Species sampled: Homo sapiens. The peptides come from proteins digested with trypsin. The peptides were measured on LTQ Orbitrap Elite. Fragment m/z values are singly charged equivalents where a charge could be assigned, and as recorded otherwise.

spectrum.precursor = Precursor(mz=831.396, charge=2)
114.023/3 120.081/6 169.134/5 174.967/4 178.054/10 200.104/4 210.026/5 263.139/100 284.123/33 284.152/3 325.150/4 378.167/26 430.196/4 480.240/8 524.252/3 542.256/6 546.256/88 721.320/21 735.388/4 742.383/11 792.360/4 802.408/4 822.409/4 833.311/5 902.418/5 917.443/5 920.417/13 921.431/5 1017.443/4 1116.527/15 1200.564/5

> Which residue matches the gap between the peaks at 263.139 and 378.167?
The separation is 115.028, consistent with aspartate (D) at residue mass 115.027.

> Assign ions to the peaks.
y2 +PF 263.139, y3 +D 378.167, y5 +PA 546.256, y7 +PV 742.383, b2 +AQ 200.104, b6 542.256, b8 +SY 792.360, b9 +Q 920.417, b10 +P 1017.443, b11 +V 1116.527, b6-H2O 524.252, int PAD 284.123, int PSSAS 430.196, immonium F 120.081

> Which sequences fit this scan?
AQPSSASYQPVPADPF (confident)